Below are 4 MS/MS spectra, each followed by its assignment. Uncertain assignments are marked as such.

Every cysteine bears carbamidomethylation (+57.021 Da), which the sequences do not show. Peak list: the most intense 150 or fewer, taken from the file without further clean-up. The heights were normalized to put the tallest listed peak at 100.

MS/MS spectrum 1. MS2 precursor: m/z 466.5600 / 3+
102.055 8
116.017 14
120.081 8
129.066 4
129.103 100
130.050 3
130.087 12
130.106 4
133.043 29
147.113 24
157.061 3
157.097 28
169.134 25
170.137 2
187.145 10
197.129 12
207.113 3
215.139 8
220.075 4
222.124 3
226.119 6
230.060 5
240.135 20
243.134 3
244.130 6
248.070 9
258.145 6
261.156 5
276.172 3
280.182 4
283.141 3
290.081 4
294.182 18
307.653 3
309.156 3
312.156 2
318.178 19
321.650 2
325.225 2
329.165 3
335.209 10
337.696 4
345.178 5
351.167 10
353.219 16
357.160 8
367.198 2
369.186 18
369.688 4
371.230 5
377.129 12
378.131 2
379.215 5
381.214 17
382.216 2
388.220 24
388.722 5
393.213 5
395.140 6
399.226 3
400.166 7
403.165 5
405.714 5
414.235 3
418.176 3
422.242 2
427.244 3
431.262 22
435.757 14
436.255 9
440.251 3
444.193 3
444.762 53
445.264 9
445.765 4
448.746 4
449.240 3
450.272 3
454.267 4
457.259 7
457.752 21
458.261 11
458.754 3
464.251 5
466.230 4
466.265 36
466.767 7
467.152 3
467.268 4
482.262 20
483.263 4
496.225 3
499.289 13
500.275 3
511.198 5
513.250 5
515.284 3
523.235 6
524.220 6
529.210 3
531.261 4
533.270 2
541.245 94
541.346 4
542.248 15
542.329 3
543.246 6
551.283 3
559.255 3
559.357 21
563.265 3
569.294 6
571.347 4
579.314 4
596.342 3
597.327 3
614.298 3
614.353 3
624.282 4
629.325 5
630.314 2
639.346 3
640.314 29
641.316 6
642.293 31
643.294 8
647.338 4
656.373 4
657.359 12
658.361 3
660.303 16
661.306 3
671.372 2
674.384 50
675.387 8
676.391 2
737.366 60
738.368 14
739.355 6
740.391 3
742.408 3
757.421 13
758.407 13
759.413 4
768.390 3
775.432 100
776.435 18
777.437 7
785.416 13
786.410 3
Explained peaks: [(102.055, "a1"), (120.081, "Imm-F"), (129.103, "y1-H2O"), (130.087, "y1-NH3"), (130.106, "y1-H2O M+1"), (133.043, "Imm-C(cam)"), (147.113, "y1"), (240.135, "b2-H2O"), (258.145, "b2"), (276.172, "y2-H2O"), (294.182, "y2"), (321.650, "b5-H2O^2+"), (353.219, "b3-H2O"), (357.160, "internal CPV"), (369.186, "y6^2+"), (369.688, "y6^2+ M+1"), (371.230, "b3"), (377.129, "internal CSF-H2O"), (378.131, "internal CSF-H2O M+1"), (381.214, "y3"), (382.216, "y3 M+1"), (395.140, "internal CSF"), (403.165, "internal IEC"), (444.193, "internal PVCS"), (466.230, "parent^3+"), (482.262, "b4-H2O"), (483.263, "b4-H2O M+1"), (500.275, "b4"), (523.235, "y4-H2O"), (524.220, "y4-NH3"), (531.261, "internal KIEC"), (541.245, "y4"), (542.248, "y4 M+1"), (543.246, "y4 M+2"), (640.314, "y5"), (641.316, "y5 M+1"), (642.293, "b5-H2O"), (643.294, "b5-H2O M+1"), (660.303, "b5"), (661.306, "b5 M+1"), (737.366, "y6"), (738.368, "y6 M+1")]
Top candidate: EKIECPVCSFK as its M+1 isotope
Reliability: secure

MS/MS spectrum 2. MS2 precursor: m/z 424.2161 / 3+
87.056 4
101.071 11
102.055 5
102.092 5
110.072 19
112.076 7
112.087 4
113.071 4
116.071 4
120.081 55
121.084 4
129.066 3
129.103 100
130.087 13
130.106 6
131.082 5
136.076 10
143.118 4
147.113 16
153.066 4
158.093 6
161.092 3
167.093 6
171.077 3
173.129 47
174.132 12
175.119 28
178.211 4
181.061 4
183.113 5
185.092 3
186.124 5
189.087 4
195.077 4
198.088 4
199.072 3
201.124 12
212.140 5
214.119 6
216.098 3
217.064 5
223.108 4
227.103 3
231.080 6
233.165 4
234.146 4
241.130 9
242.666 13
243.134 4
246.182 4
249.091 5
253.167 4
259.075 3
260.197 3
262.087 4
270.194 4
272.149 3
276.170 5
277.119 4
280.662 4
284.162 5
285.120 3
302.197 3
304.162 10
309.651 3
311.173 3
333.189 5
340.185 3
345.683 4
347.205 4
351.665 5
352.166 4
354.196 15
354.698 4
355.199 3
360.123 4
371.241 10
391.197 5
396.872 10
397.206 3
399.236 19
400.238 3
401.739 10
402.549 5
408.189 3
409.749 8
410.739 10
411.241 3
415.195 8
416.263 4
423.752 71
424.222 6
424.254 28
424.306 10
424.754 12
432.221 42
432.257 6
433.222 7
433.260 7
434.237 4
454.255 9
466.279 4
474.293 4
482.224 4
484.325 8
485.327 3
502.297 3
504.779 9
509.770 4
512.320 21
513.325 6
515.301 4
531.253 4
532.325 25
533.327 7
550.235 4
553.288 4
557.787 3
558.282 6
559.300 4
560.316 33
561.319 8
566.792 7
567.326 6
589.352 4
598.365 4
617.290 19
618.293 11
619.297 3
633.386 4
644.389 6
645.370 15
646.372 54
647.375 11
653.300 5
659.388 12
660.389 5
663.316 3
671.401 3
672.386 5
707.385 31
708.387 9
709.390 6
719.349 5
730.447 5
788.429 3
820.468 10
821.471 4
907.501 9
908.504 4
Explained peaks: [(87.056, "Imm-N"), (101.071, "Imm-Q"), (102.055, "Imm-E"), (112.087, "Imm-R-NH3"), (120.081, "Imm-F"), (121.084, "Imm-F M+1"), (158.093, "y1-NH3"), (175.119, "y1"), (198.088, "b2-CH4SO"), (262.087, "b2"), (272.149, "y4-NH3^2+"), (280.662, "y4^2+"), (304.162, "y2"), (345.683, "y5-NH3^2+"), (354.196, "y5^2+"), (354.698, "y5^2+ M+1"), (355.199, "y5^2+ M+2"), (402.549, "parent-CH4SO^3+"), (410.739, "y6^2+"), (411.241, "y6^2+ M+1"), (415.195, "y3-NH3"), (432.221, "y3"), (433.222, "y3 M+1"), (454.255, "y7^2+"), (504.779, "y8^2+"), (553.288, "y9-NH3^2+"), (560.316, "y4"), (561.319, "y4 M+1"), (707.385, "y5"), (708.387, "y5 M+1"), (709.390, "y5 M+2"), (820.468, "y6"), (821.471, "y6 M+1"), (907.501, "y7"), (908.504, "y7 M+1")]
Top candidate: M[Oxidation]NTSLFKQER as its M+1 isotope
Reliability: secure

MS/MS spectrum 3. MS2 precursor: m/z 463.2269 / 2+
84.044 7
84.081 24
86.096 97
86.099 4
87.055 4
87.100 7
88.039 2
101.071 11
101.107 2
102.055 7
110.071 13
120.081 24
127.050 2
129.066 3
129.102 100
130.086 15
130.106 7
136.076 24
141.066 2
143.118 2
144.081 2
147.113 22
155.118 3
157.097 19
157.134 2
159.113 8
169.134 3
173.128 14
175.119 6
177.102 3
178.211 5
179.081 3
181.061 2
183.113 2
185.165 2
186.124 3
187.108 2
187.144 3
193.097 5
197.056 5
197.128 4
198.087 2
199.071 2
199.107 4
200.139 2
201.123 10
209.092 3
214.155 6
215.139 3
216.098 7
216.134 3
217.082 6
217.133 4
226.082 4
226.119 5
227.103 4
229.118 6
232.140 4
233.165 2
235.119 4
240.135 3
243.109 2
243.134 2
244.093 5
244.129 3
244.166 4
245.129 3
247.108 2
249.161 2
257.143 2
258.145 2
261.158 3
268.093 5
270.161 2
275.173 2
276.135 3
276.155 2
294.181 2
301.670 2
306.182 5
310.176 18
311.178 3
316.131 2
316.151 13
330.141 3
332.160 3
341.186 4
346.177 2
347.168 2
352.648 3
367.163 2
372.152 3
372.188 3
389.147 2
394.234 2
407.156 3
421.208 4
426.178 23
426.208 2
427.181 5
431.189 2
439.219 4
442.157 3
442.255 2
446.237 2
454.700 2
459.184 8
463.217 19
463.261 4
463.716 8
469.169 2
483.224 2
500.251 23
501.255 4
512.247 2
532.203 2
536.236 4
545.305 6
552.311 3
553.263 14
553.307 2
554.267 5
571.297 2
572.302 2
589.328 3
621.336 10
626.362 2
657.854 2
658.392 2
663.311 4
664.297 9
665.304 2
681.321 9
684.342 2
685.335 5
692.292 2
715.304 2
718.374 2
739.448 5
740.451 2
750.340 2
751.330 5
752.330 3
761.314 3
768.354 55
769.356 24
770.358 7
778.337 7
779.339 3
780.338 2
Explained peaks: [(84.044, "Imm-E-H2O"), (84.081, "Imm-K-NH3"), (86.096, "Imm-L/I"), (87.055, "Imm-N"), (87.100, "Imm-L/I M+1"), (101.071, "Imm-Q"), (101.107, "Imm-K"), (102.055, "Imm-E"), (129.102, "y1-H2O"), (130.086, "y1-NH3"), (130.106, "y1-H2O M+1"), (136.076, "Imm-Y"), (147.113, "y1"), (215.139, "a2"), (243.134, "b2"), (310.176, "y2"), (311.178, "y2 M+1"), (330.141, "internal SQN"), (332.160, "y5-H2O^2+"), (372.152, "internal QNE"), (389.147, "internal NEY-H2O"), (407.156, "internal NEY"), (421.208, "y3-H2O"), (439.219, "y3"), (459.184, "internal SQNE"), (536.236, "y4-NH3"), (553.263, "y4"), (554.267, "y4 M+1"), (663.311, "y5-H2O"), (664.297, "y5-NH3"), (665.304, "y5-NH3 M+1"), (681.321, "y5"), (750.340, "y6-H2O"), (751.330, "y6-NH3"), (752.330, "y6-NH3 M+1"), (768.354, "y6"), (769.356, "y6 M+1"), (770.358, "y6 M+2")]
Top candidate: [Acetyl]-LSQNEYK as its M+2 isotope
Reliability: probable

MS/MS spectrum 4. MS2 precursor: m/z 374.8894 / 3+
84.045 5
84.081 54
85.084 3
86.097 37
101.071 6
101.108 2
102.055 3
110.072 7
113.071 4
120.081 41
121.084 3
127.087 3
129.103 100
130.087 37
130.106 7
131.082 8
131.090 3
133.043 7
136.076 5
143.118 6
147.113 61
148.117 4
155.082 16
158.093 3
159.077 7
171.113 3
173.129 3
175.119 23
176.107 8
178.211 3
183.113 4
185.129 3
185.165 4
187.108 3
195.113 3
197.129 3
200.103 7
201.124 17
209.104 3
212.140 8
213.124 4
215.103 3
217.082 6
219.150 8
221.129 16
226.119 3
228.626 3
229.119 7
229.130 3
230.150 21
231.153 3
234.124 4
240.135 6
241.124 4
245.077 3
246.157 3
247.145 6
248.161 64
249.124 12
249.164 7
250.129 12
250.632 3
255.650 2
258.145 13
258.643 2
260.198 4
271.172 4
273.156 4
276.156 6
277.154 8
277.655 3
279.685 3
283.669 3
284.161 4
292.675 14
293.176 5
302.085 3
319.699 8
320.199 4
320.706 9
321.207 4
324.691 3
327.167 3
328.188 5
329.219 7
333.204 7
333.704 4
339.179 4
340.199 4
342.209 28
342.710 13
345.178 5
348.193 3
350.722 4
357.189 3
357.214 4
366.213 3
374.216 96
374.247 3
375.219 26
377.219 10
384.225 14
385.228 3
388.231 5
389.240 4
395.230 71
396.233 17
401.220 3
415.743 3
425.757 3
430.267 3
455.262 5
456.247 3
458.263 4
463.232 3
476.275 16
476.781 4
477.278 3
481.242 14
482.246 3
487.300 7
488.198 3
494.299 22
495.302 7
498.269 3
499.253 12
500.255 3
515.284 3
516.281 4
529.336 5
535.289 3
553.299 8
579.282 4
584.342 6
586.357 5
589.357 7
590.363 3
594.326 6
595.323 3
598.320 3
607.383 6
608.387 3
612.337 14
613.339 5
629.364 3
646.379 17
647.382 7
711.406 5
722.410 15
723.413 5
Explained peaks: none
Top candidate: unidentified

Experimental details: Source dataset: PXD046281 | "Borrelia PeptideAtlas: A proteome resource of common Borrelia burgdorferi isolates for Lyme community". The sample was taken from Borreliella burgdorferi. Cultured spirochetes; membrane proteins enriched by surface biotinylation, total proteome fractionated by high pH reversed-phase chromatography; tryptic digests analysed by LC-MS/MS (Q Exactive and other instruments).